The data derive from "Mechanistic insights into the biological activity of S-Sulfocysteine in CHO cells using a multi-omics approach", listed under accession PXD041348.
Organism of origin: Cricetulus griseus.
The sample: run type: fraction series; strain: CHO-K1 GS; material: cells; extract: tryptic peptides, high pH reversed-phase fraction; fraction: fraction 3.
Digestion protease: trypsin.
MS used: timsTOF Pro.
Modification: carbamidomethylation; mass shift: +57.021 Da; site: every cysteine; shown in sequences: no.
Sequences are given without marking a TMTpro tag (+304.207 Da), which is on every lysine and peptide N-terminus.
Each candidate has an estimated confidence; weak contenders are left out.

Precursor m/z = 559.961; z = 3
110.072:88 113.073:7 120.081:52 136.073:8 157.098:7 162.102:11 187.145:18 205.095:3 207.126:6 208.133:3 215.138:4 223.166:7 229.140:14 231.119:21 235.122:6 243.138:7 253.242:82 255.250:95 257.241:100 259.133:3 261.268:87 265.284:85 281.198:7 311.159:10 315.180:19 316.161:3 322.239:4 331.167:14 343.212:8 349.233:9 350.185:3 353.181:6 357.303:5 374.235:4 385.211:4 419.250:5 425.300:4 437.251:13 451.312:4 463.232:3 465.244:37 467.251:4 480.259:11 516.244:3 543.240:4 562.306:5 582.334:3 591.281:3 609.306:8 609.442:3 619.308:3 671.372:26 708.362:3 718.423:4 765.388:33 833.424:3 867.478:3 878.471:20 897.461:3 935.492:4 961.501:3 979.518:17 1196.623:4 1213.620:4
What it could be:
1. CPHTIGVEFGTR	99%
Molecular formula: C67[13C]7H117N19[15N]2O21S | Theoretical neutral mass: 1676.8629 Da | Matched intensity: 34% | Protein match: Ras-related protein Rab-14 (Rab14, G3HX83) | Location: 40-51 | Protein's organism: Cricetulus griseus | Precursor neutral mass: 1676.861 Da | Residues whose order the peaks leave open: F9-R12
Peaks accounted for: 110.072 [imm H], 120.081 [imm F], 315.180 [y3-H2O], 316.161 [y3-NH3], 350.185 [b3++], 437.251 [a1], 463.232 [y4-NH3], 465.244 [b1], 480.259 [y4], 562.306 [b2], 591.281 [y5-H2O], 609.306 [y5], 671.372 [a3], 708.362 [y6], 765.388 [y7], 878.471 [y8], 961.501 [y9-H2O], 979.518 [y9], 1196.623 [y11-NH3], 1213.620 [y11]